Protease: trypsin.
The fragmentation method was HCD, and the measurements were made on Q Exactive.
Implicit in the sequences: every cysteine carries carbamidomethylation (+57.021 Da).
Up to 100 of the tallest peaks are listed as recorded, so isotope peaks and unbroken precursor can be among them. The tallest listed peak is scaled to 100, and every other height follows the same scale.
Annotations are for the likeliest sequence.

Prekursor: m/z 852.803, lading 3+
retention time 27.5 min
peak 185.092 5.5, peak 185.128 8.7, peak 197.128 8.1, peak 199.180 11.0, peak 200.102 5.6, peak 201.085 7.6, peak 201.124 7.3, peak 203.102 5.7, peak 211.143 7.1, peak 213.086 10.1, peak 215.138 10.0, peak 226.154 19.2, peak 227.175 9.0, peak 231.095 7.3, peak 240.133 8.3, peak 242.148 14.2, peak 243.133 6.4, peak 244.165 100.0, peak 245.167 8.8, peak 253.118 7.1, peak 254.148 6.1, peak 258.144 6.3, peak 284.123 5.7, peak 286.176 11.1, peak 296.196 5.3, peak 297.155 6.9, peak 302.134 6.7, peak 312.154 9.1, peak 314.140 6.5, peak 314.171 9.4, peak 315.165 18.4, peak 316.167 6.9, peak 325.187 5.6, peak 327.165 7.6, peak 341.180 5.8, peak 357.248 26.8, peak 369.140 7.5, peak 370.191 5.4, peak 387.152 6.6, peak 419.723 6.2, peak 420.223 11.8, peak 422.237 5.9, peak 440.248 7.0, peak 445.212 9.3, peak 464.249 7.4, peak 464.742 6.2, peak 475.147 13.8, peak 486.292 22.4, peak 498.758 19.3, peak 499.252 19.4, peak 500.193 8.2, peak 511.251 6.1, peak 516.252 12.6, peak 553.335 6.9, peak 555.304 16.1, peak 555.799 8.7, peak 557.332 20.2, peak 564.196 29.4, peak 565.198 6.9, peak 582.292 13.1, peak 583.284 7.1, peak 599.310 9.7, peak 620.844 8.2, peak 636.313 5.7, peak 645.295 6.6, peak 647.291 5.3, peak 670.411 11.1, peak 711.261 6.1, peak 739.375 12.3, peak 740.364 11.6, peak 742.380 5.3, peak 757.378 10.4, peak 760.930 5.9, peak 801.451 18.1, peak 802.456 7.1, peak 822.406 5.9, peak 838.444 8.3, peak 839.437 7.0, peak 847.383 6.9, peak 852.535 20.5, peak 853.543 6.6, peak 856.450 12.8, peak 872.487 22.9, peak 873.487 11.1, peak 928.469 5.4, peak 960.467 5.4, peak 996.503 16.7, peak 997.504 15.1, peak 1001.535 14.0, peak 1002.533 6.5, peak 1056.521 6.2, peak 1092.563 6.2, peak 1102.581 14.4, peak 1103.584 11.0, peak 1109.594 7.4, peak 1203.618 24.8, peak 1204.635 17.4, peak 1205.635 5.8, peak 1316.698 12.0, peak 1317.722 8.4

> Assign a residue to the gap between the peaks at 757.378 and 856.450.
The gap is 99.072, which matches valine (V), residue mass 99.068.

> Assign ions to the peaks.
int(TT-H2O) at 185.092, int(AL) at 185.128, int(IT-H2O) at 197.128, int(LL-CO) at 199.180, int(EA) at 201.085, int(SL) at 201.124, int(TT) at 203.102, int(LP) at 211.143, int(TE-H2O) at 213.086, int(IT) at 215.138, y2-H2O at 226.154, int(LL) at 227.175, int(TE) at 231.095, int(ASV-H2O) at 240.133, int(LQ) at 242.148, int(EL) at 243.133, y2 at 244.165, y2 iso1 at 245.167, int(ASV) at 258.144, int(TEA-H2O) at 284.123, b3 at 286.176, int(TEA) at 302.134, int(IAE) at 314.171, int(AMI) at 316.167, y3 at 357.248, int(EAMI) at 445.212, y4 at 486.292, b5-NH3 at 511.251, y5 at 557.332, b6-NH3 at 582.292, b6 at 599.310, y6 at 670.411, b8-H2O at 739.375, b8-NH3 at 740.364, b8 at 757.378, y7 at 801.451, y7 iso1 at 802.456, b9-H2O at 838.444, b9-NH3 at 839.437, b9 at 856.450, y8 at 872.487, y8 iso1 at 873.487, b11-H2O at 996.503, b11-H2O iso1 at 997.504, y9 at 1001.535, y9 iso1 at 1002.533, y10 at 1102.581, y10 iso1 at 1103.584, b12-H2O at 1109.594, y11 at 1203.618, y12 at 1316.698

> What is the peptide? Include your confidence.
TALQNAASVASLLITTEAMIAELPK, high